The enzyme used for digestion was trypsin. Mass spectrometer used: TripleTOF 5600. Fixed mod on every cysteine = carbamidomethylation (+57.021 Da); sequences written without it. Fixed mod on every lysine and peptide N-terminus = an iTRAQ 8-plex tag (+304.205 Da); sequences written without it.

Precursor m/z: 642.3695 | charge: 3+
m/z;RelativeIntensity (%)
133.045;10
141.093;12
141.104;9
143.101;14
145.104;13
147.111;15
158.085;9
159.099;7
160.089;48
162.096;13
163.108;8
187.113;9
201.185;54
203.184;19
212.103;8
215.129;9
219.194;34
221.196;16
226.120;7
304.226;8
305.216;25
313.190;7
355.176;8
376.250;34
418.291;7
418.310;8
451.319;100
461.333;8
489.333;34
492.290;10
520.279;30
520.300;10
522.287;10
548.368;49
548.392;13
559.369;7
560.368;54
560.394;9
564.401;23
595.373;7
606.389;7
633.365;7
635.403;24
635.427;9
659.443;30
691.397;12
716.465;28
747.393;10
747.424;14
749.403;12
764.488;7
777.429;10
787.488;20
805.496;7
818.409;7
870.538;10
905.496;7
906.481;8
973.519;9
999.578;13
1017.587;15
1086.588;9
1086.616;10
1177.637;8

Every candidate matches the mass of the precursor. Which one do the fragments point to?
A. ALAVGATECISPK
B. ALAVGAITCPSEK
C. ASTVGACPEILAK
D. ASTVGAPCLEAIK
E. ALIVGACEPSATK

A fits best.

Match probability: 0.99
Fragment matches: b1 = 376.250; y1 = 451.319; a2 = 461.333; b2 = 489.333; y2 = 548.368; b3 = 560.368; y3 = 635.403; b4 = 659.443; b5 = 716.465; b6 = 787.488; b7-H2O = 870.538; b8-H2O = 999.578; b8 = 1017.587; b9 = 1177.637